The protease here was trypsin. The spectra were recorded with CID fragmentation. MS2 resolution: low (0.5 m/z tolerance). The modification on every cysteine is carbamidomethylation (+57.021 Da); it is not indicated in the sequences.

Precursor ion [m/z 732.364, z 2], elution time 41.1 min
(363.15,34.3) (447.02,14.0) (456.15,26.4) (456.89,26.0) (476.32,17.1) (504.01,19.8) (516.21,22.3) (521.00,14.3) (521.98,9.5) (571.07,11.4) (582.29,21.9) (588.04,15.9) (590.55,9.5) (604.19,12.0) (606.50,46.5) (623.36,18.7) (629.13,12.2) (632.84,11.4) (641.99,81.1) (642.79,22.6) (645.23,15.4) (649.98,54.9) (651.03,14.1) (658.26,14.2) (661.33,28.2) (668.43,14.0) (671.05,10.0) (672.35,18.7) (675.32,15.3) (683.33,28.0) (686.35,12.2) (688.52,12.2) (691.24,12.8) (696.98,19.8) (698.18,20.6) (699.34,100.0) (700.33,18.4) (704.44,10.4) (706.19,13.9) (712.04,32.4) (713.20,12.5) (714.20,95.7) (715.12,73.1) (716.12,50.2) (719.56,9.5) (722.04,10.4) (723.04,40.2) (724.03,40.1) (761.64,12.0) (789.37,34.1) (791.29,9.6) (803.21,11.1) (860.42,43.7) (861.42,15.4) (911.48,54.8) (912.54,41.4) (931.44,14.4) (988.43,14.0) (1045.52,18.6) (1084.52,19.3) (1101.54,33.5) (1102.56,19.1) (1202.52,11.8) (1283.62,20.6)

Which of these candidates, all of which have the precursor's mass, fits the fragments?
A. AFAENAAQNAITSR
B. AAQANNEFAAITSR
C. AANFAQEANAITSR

Answer: A, AFAENAAQNAITSR. The b and y ions that match come to 16 for A, 9 for B and 10 for C.

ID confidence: 99%
Fragment ions: [(363.15, "y3"), (476.32, "y4"), (661.33, "y6"), (789.37, "y7"), (860.42, "y8"), (931.44, "y9"), (1045.52, "y10"), (588.04, "y11++"), (623.36, "y12++"), (696.98, "y13++"), (604.19, "b6"), (675.32, "b7"), (803.21, "b8"), (988.43, "b10"), (1101.54, "b11"), (1202.52, "b12"), (516.21, "b5-NH3"), (658.26, "b7-NH3"), (1084.52, "b11-NH3"), (723.04, "prec-H2O++"), (861.42, "y8 M+1"), (1102.56, "b11 M+1")]